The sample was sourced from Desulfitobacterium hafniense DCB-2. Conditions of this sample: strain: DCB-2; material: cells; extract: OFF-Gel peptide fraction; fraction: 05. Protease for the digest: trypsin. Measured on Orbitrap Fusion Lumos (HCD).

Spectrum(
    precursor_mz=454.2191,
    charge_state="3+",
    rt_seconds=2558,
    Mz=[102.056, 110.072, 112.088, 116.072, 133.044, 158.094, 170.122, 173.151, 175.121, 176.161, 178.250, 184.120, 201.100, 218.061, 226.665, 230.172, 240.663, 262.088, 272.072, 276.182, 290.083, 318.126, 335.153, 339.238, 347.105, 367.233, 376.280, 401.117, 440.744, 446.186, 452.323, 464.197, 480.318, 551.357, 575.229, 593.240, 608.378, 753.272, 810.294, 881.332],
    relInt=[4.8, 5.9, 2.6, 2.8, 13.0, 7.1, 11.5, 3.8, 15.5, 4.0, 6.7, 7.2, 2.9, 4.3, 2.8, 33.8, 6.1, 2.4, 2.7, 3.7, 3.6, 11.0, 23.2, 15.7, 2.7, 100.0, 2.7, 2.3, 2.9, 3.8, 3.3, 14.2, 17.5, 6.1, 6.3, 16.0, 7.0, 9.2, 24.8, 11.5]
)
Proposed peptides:
1. [+229.1629]-HLAGC[+57.0215]EEC[+57.0215]R	0.99
Theoretical neutral mass: 1359.6226 Da
Mass error: +9.4 ppm
Cleavages seen: 8 of 8
Source protein: Anti-sigma-W factor RsiW (Dhaf_1602, B8FPC6)
Organism: Desulfitobacterium hafniense
Measured neutral mass: 1359.635 Da
Marked peaks: 175.121 = y1+, 335.153 = y2+, 464.197 = y3+, 593.240 = y4+, 753.272 = y5+, 810.294 = y6+, 881.332 = y7+, 367.233 = b1+, 184.120 = b1++, 480.318 = b2+, 240.663 = b2++, 551.357 = b3+, 276.182 = b3++, 608.378 = b4+, 158.094 = y1-NH3+, 318.126 = y2-NH3+, 446.186 = y3-H2O+, 575.229 = y4-H2O+, 339.238 = a1+, 452.323 = a2+, 218.061 = int(GC[+57.0215]), 262.088 = int(C[+57.0215]E-CO), 272.072 = int(C[+57.0215]E-H2O), 290.083 = int(C[+57.0215]E), 347.105 = int(GC[+57.0215]E), 102.056 = immonium E, 110.072 = immonium H, 112.088 = immonium R-NH3, 133.044 = immonium C(cam), 230.172 = tag ion